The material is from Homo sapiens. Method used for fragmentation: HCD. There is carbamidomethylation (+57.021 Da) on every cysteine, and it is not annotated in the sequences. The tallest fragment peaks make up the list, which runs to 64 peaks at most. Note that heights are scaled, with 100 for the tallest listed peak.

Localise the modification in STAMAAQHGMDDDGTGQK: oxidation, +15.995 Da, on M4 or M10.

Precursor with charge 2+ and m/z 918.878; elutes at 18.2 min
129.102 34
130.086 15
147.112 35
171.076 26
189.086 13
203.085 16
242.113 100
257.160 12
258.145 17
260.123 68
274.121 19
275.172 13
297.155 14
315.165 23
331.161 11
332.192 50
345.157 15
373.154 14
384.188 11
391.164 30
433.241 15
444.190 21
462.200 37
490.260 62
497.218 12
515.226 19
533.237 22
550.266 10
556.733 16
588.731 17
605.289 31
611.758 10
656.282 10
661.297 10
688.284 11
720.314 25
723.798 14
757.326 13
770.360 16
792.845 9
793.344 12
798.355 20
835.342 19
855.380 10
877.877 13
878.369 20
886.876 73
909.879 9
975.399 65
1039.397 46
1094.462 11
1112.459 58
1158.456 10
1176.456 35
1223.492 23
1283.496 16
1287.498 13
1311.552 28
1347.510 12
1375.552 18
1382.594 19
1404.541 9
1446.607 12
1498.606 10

A modification at M10 accounts for b5 at 462.200, y10 at 1039.397 and y11 at 1176.456, whereas one at M4 does not. The site is M10, and the peptide is written STAMAAQHGM[+15.9949]DDDGTGQK.

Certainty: 99%
Peak annotations:
147.112: y1
275.172: y2
332.192: y3
433.241: y4
490.260: y5
605.289: y6
720.314: y7
835.342: y8
1039.397: y10
1176.456: y11
588.731: y11++
1375.552: y13
688.284: y13++
723.798: y14++
189.086: b2
260.123: b3
391.164: b4
462.200: b5
533.237: b6
661.297: b7
798.355: b8
855.380: b9
129.102: y1-H2O
130.086: y1-NH3
257.160: y2-H2O
258.145: y2-NH3
315.165: y3-NH3
975.399: y10-CH4SO
1112.459: y11-CH4SO
1158.456: y11-H2O
556.733: y11-CH4SO++
1287.498: y12-NH3
1311.552: y13-CH4SO
656.282: y13-CH4SO++
1382.594: y14-CH4SO
171.076: b2-H2O
242.113: b3-H2O
373.154: b4-H2O
444.190: b5-H2O
515.226: b6-H2O
1283.496: b13-CH4SO
770.360: a8
886.876: precursor-CH4SO++
909.879: precursor-H2O++
203.085: AM internal
274.121: AMA internal
345.157: AMAA internal